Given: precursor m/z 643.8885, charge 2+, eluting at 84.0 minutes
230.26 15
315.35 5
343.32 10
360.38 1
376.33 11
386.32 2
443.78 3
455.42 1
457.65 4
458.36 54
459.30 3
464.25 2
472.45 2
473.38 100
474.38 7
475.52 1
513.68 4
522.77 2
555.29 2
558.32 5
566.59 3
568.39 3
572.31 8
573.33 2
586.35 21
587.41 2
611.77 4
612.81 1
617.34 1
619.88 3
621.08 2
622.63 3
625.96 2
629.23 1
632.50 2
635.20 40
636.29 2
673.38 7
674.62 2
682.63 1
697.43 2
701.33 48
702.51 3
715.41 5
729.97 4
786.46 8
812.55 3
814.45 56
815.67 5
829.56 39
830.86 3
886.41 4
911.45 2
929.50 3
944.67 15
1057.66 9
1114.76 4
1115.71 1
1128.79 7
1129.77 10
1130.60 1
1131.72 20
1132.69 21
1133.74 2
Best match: [+229.1629]-LDNEIPK[+229.1629]
Chance of being right: 99%
Modifications: a TMT 6/10/11-plex tag on the N-terminus and a TMT 6/10/11-plex tag on K7
Matched intensity: 73%
Bonds covered: 6 of 6
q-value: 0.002
Source protein: Nucleolar protein 1 (PAPYR_1303, A0ABQ8UXL4)
Residues: 512-518
Organism: Paratrimastix pyriformis
Neutral mass: 1285.762 Da
Residues whose order the peaks leave open: none
Fragment assignments:
230.26 15 unknown
315.35 5 a(1)
343.32 10 b(1)
360.38 1 unknown
376.33 11 y(1)
386.32 2 unknown
443.78 3 unknown
455.42 1 unknown
457.65 4 unknown
458.36 54 b(2)
459.30 3 b(2) M+1
464.25 2 unknown
472.45 2 unknown
473.38 100 y(2)
474.38 7 y(2) M+1
475.52 1 unknown
513.68 4 unknown
522.77 2 unknown
555.29 2 b(3)-NH3
558.32 5 unknown
566.59 3 unknown
568.39 3 y(3)-H2O
572.31 8 b(3)
573.33 2 b(3) M+1
586.35 21 y(3)
587.41 2 y(3) M+1
611.77 4 unknown
612.81 1 unknown
617.34 1 unknown
619.88 3 unknown
621.08 2 unknown
622.63 3 unknown
625.96 2 unknown
629.23 1 unknown
632.50 2 unknown
635.20 40 p-H2O++
636.29 2 unknown
673.38 7 a(4)
674.62 2 unknown
682.63 1 unknown
697.43 2 unknown
701.33 48 b(4)
702.51 3 b(4) M+1
715.41 5 y(4)
729.97 4 unknown
786.46 8 a(5)
812.55 3 y(5)-NH3
814.45 56 b(5)
815.67 5 unknown
829.56 39 y(5)
830.86 3 unknown
886.41 4 unknown
911.45 2 unknown
929.50 3 unknown
944.67 15 y(6)
1057.66 9 unknown
1114.76 4 unknown
1115.71 1 unknown
1128.79 7 unknown
1129.77 10 unknown
1130.60 1 unknown
1131.72 20 unknown
1132.69 21 unknown
1133.74 2 unknown

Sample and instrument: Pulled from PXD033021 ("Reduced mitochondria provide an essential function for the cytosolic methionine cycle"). In terms of species, the sample is from Paratrimastix pyriformis. Sample conditions: material: cells; tmt channels: differential centrifugation subcellular fractions (LOPIT). The protein sample was treated with trypsin for digestion. Tandem mass spectra were obtained on Orbitrap Fusion by means of CID fragmentation. The fragment scans are low resolution (about ±0.5 m/z).